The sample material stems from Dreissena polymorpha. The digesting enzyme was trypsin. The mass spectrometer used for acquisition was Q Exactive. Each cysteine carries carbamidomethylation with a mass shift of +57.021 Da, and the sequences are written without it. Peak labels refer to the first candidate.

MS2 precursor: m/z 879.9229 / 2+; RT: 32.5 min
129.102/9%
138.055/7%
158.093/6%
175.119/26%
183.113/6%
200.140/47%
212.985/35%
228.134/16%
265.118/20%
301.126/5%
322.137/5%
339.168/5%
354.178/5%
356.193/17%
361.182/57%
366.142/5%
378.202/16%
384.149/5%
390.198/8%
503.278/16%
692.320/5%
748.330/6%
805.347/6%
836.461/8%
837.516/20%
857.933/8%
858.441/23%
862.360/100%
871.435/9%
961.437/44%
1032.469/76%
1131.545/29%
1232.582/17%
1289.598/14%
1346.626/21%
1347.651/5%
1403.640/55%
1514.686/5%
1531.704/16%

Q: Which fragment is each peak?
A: 175.119 is y1+; 361.182 is y3+; 748.330 is y7+; 805.347 is y8+; 862.360 is y9+; 961.437 is y10+; 1032.469 is y11+; 1131.545 is y12+; 1232.582 is y13+; 1289.598 is y14+; 1346.626 is y15+; 1403.640 is y16+; 1531.704 is y17+; 228.134 is b2+; 356.193 is b3+; 158.093 is y1-NH3+; 1514.686 is y17-NH3+; 339.168 is b3-NH3+; 200.140 is a2+

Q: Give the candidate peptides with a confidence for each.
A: NLQGGGTVAVGGGTNDGER
Est. probability: 0.99

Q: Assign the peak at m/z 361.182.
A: m/z: 361.182 | Ion: y3+ | Description: the last 3 residues (GER), charge 1+